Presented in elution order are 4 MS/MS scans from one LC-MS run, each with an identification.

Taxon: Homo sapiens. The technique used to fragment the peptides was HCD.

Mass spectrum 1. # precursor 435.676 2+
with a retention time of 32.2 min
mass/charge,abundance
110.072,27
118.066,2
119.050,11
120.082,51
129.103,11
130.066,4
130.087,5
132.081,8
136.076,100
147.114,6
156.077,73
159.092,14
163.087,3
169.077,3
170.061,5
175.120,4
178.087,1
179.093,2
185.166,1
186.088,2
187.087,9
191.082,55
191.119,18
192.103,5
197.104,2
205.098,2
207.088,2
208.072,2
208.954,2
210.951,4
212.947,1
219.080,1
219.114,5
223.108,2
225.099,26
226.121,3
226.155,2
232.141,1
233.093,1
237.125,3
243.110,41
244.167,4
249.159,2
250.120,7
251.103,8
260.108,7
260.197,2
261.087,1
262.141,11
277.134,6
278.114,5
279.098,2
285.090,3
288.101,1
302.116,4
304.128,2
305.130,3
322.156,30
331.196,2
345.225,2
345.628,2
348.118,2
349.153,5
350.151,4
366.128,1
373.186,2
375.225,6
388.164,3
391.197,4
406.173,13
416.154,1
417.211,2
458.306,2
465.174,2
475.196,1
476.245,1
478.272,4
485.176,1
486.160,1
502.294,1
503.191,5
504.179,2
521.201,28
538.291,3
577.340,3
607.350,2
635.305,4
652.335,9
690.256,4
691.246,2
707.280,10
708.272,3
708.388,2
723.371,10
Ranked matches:
  YWN[+0.9840]YSH, almost certain
Protein match: Probable inactive serine protease 37 (PRSS37, A4D1T9); Observed mass: 869.337 Da; Order taken from the database: none
Interpreted peaks: 110.07 immonium H, 136.08 immonium Y, 156.08 y1, 159.09 immonium W, 223.11 YS-CO internal, 225.10 y2-H2O, 233.09 YS-H2O internal, 243.11 y2, 251.10 YS internal, 279.10 N[+0.9840]Y internal, 302.12 WN[+0.9840] internal, 322.16 a2, 345.63 y5-NH3(2+), 348.12 N[+0.9840]YS-H2O internal, 350.15 b2, 366.13 N[+0.9840]YS internal, 388.16 y3-H2O, 406.17 y3, 465.17 b3, 503.19 y4-H2O, 504.18 y4-NH3, 521.20 y4, 690.26 y5-NH3, 707.28 y5

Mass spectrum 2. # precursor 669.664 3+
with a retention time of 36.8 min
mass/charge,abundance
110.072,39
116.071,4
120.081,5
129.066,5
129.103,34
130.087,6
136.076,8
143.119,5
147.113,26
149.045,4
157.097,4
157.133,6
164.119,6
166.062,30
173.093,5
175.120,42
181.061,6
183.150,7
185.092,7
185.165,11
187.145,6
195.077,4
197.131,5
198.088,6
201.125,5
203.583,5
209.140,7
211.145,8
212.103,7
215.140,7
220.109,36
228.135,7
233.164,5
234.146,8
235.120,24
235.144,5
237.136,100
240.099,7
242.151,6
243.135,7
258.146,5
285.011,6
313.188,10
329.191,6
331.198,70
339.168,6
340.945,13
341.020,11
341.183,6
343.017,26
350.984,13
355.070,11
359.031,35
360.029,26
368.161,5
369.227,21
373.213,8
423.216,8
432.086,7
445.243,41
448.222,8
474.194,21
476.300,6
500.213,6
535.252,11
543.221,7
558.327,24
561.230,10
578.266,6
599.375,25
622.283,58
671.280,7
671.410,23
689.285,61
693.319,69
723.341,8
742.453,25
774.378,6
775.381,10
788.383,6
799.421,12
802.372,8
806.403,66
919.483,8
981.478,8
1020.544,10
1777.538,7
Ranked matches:
  VHWSPHNETILASSGTDR, almost certain
Protein match: Histone-binding protein RBBP7 (RBBP7, Q16576); Observed mass: 2005.970 Da; Order taken from the database: V1-H2, S4-E8, G15-D17
Interpreted peaks: 110.07 immonium H, 175.12 y1, 209.14 a2, 237.14 b2, 423.22 b3, 448.22 y4, 535.25 y5, 622.28 y6, 693.32 y7, 806.40 y8, 919.48 y9, 1020.54 y10

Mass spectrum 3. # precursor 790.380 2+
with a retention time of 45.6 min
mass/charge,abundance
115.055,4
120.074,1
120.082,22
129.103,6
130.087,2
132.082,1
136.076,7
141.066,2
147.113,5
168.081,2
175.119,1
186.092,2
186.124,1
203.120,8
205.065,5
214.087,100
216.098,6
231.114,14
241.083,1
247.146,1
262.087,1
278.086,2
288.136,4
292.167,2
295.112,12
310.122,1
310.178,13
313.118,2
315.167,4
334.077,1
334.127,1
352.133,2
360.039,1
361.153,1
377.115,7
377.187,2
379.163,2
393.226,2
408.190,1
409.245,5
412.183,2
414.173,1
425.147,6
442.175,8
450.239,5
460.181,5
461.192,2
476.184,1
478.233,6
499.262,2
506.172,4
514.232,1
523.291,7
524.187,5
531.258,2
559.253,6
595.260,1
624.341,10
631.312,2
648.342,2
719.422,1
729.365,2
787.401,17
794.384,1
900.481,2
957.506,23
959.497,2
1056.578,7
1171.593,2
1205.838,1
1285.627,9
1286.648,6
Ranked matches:
  FM[+15.9949]GGDVGIYTNVYK, almost certain
Protein match: Probable inactive serine protease 37 (PRSS37, A4D1T9); Observed mass: 1578.745 Da; Order taken from the database: F1-M2
Interpreted peaks: 120.08 immonium F, 129.10 y1-H2O, 130.09 y1-NH3, 136.08 immonium Y, 147.11 y1, 231.11 b2-CH4SO, 262.09 M[+15.9949]GG internal, 288.14 b3-CH4SO, 292.17 y2-H2O, 295.11 b2, 310.18 y2, 315.17 TNV internal, 334.13 b3-H2O, 352.13 b3, 361.15 YTN-H2O internal, 377.12 M[+15.9949]GGD internal, 379.16 YTN internal, 409.25 y3, 460.18 b5-CH4SO, 478.23 YTNV internal, 506.17 b5-H2O, 523.29 y4, 524.19 b5, 559.25 b6-CH4SO, 624.34 y5, 787.40 y6, 900.48 y7, 957.51 y8, 1056.58 y9, 1171.59 y10

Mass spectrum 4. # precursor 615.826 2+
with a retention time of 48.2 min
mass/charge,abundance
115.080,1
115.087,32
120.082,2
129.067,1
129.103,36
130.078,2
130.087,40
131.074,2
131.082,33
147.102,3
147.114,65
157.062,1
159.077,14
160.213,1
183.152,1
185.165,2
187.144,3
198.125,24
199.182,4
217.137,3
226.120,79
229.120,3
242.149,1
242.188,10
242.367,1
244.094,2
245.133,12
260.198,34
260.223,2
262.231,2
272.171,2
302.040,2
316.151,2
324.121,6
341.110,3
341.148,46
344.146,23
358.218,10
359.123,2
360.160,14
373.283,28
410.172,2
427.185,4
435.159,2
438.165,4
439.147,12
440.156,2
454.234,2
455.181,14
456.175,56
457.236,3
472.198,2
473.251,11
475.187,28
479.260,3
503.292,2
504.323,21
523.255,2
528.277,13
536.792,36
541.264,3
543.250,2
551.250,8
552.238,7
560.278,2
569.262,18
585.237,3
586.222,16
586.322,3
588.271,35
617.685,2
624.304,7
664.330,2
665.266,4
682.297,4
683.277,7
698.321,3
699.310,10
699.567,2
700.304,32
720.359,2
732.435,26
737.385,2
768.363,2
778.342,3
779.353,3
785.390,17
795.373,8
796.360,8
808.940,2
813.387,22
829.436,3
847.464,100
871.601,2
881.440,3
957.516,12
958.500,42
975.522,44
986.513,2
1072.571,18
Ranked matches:
  SAPQDDLMLIK, almost certain
Protein match: Probable inactive serine protease 37 (PRSS37, A4D1T9); Observed mass: 1229.637 Da; Order taken from the database: S1-A2, D6-L7
Interpreted peaks: 129.10 y1-H2O, 130.09 y1-NH3, 131.08 a2, 147.11 y1, 159.08 b2, 198.13 PQ-CO internal, 217.14 LM-CO internal, 226.12 PQ internal, 229.12 DL internal, 242.19 y2-H2O, 244.09 QD internal, 245.13 LM internal, 260.20 y2, 341.15 PQD internal, 344.15 DDL internal, 358.22 LML internal, 359.12 QDD internal, 360.16 DLM internal, 373.28 y3, 456.18 PQDD internal, 475.19 DDLM internal, 479.26 y8-H2O(2+), 504.32 y4, 528.28 y9-NH3(2+), 536.79 y9(2+), 569.26 PQDDL internal, 700.30 PQDDLM internal, 732.44 y6, 847.46 y7, 957.52 y8-H2O, 958.50 y8-NH3, 975.52 y8, 1072.57 y9